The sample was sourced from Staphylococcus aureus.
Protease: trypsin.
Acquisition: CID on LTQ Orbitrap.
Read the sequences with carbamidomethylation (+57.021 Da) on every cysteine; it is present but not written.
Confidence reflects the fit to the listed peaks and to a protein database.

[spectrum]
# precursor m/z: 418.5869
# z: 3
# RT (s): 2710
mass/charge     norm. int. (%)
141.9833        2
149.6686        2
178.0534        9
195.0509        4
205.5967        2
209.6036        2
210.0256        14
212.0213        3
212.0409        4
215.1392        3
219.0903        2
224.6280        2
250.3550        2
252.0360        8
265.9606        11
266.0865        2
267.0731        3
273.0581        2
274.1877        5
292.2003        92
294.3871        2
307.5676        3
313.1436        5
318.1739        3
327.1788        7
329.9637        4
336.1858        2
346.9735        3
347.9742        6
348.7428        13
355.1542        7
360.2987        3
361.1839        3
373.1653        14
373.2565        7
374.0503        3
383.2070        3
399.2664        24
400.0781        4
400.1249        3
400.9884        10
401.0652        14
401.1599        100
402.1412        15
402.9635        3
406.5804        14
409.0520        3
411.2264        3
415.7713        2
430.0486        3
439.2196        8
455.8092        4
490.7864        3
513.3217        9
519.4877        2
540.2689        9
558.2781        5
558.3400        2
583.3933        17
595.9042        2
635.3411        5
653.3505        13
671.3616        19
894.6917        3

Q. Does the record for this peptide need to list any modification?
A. No, none to report.

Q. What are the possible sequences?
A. EVDLTLPLVVR
Conf.: 99%

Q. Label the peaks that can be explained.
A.
mz,ion
274.1877,y2
292.2003,y5++
348.7428,y6++
373.2565,y3
399.2664,y7++
439.2196,b4-H2O
455.8092,y8++
513.3217,y9++
540.2689,b5-H2O
558.2781,b5
583.3933,y5
653.3505,b6-H2O
671.3616,b6

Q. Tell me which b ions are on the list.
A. b5 and b6.

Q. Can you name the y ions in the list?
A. y2, y3, y5, y6, y7, y8 and y9.

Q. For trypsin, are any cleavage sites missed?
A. No, none.

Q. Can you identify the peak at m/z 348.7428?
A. The peak at m/z 348.7428 is the ion y6++, which here means the last 6 residues (LPLVVR), charge 2+.